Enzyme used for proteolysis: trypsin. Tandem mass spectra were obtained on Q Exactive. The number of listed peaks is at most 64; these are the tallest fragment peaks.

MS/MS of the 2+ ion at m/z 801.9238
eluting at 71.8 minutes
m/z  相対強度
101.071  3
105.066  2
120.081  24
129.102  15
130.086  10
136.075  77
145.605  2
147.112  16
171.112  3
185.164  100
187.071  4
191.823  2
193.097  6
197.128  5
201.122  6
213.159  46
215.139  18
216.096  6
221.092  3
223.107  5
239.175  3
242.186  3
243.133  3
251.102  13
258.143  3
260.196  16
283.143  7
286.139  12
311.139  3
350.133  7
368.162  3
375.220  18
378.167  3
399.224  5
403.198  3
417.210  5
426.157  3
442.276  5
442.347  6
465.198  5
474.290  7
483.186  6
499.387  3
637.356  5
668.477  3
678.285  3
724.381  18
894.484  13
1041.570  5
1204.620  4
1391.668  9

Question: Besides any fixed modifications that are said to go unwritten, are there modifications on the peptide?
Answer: No.

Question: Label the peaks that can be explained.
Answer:
y1 +K: 147.112
y2 +L: 260.196
y3 +D: 375.220
y4 +V: 474.290
y5 +Y: 637.356
y6 +S: 724.381
y8 +GI: 894.484
y9 +F: 1041.570
y10 +Y: 1204.620
b2 +IV: 213.159
b4 +AD: 399.224
y1-H2O: 129.102
y1-NH3: 130.086
y2-H2O: 242.186
a2: 185.164
int(VA): 171.112
int(AD): 187.071
int(IS): 201.122
int(SY-CO): 223.107
int(SY): 251.102
int(GIS): 258.143
int(YF-CO): 283.143
int(VAD): 286.139
int(YF): 311.139
int(ADY): 350.133
int(YVD): 378.167
int(SYVD): 465.198
int(DYFG): 483.186
imm F: 120.081
imm Y: 136.075

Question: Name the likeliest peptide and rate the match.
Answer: IVADYFGISYVDLK, probability 99%

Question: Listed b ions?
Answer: b2 and b4.

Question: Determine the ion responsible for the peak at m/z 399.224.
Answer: m/z 399.224: b4, the first 4 residues (IVAD), charge 1+.

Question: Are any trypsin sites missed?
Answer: It has none.

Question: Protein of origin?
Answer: Chromosomal replication initiator protein DnaA (dnaA, A0AA87TF78, Treponema medium), residues 376 to 389.